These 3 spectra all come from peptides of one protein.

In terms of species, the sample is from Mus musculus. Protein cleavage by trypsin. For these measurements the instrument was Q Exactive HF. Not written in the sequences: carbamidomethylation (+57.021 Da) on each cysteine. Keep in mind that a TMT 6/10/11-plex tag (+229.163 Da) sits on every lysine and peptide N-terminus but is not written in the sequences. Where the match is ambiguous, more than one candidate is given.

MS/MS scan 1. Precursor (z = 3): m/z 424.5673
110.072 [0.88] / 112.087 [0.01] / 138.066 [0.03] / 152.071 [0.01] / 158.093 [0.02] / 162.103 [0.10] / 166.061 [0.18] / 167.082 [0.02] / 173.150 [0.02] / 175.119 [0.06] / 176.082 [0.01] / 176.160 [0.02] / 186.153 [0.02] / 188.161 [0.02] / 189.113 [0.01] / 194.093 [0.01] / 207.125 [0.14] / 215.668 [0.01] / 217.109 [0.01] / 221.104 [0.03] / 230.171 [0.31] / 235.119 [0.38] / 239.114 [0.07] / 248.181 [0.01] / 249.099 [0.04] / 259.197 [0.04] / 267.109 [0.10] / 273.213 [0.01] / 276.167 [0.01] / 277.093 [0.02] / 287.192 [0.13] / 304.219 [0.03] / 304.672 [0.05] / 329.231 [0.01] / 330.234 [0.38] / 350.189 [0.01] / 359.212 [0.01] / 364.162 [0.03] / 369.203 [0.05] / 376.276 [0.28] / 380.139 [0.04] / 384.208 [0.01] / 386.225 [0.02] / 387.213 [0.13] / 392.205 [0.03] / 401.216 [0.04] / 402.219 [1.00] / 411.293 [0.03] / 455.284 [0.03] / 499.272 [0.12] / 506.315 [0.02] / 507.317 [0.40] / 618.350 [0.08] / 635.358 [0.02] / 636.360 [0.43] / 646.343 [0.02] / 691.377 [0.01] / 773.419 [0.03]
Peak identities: y(1) +K at 376.28, y(2) +M at 507.32, y(3) +E at 636.36, y(4) +H at 773.42, y(4)(2+) at 387.21, b(1) +G at 287.19, b(2) +D at 402.22, b(3) +P at 499.27, y(3)-18 at 618.35, b(2)-18 at 384.21, a(1) at 259.20, internal-PH-28 at 207.13, internal-PH at 235.12, internal-HE-28 at 239.11, internal-HE-18 at 249.10, internal-HE at 267.11, internal-PHE at 364.16, immonium H at 110.07, tag ion at 230.17
Ranking:
- GDPHEMK (0.99)

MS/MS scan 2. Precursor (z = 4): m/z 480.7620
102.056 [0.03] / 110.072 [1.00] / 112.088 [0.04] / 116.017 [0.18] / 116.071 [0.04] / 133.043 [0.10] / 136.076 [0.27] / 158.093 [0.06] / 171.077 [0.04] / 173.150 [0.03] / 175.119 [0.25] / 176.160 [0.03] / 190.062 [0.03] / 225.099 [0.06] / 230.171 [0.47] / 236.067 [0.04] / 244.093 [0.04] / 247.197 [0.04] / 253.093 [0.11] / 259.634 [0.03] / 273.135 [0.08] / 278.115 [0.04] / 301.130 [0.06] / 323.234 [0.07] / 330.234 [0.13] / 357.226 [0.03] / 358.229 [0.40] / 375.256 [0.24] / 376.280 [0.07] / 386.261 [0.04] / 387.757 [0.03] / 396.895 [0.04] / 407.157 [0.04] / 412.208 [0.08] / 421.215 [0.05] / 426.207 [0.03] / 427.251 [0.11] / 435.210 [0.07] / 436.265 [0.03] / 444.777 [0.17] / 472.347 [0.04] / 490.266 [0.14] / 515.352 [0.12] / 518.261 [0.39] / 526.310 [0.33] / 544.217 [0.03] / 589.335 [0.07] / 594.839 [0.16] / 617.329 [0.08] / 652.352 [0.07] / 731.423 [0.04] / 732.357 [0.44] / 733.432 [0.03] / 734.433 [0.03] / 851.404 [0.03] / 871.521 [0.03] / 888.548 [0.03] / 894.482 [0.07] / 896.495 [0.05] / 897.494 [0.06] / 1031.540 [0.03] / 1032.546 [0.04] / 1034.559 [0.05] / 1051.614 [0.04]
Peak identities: y(1) +R at 175.12, y(3)(2+) +IK at 323.23, y(4)(2+) +E at 387.76, y(5) +N at 888.55, y(5)(2+) at 444.78, y(6) +Y at 1051.61, y(6)(2+) at 526.31, y(7)(2+) +H at 594.84, y(7)(3+) at 396.90, y(8)(2+) +D at 652.35, b(1) +Q at 358.23, b(2) +C at 518.26, b(3) +V at 617.33, b(4) +D at 732.36, b(5)(2+) +H at 435.21, y(1)-17 at 158.09, y(2)-17 at 515.35, y(5)-17 at 871.52, y(5)-17(2+) at 436.27, b(5)-18 at 851.40, b(5)-18(2+) at 426.21, a(1) at 330.23, a(2) at 490.27, a(3) at 589.34, internal-DH-28 at 225.10, internal-NE at 244.09, internal-DH at 253.09, internal-HY-28 at 273.14, internal-YN at 278.12, internal-HY at 301.13, internal-YNE at 407.16, internal-HYNE at 544.22, immonium E at 102.06, immonium H at 110.07, immonium R-17 at 112.09, immonium C(cam) at 133.04, immonium Y at 136.08, tag ion at 230.17
Ranking:
- QCVDHYNEIKR (0.99)

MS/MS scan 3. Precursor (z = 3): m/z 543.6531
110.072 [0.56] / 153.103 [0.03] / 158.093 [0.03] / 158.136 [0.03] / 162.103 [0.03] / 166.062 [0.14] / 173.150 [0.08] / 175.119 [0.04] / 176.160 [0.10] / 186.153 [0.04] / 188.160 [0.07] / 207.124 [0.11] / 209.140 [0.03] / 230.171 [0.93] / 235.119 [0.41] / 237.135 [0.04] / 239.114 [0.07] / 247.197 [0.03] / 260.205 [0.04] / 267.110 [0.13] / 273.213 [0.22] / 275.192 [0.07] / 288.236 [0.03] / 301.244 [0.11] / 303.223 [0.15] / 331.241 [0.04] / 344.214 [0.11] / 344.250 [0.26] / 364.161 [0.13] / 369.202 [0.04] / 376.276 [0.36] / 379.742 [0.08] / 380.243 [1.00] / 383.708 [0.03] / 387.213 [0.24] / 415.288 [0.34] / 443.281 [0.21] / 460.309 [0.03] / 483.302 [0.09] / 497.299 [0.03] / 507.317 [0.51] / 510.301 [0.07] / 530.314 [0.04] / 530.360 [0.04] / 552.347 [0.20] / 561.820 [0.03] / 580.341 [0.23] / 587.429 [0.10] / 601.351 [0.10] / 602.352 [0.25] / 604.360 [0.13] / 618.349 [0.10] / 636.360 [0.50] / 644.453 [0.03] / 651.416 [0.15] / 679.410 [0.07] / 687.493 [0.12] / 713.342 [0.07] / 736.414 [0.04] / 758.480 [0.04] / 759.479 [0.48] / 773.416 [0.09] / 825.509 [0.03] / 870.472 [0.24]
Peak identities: y(1) +K at 376.28, y(2) +M at 507.32, y(3) +E at 636.36, y(4) +H at 773.42, y(4)(2+) at 387.21, y(5) +P at 870.47, b(1) +K at 587.43, b(2) +G at 644.45, b(3) +D at 759.48, b(3)(2+) at 380.24, b(5)(2+) +PH at 497.30, b(6)(2+) +E at 561.82, y(3)-18 at 618.35, internal-PH-28 at 207.12, internal-PH at 235.12, internal-HE-28 at 239.11, internal-HE at 267.11, internal-PHE at 364.16, immonium H at 110.07, tag ion at 230.17
Ranking:
- KGDPHEMK (0.99)

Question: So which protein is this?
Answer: NADH dehydrogenase [ubiquinone] 1 alpha subcomplex subunit 10, mitochondrial (Ndufa10, Q99LC3).

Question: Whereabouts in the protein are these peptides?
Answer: QCVDHYNEIKR (182-192), KGDPHEMK (221-228), GDPHEMK (222-228).

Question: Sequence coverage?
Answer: Of 355 residues, they cover 19 (5%).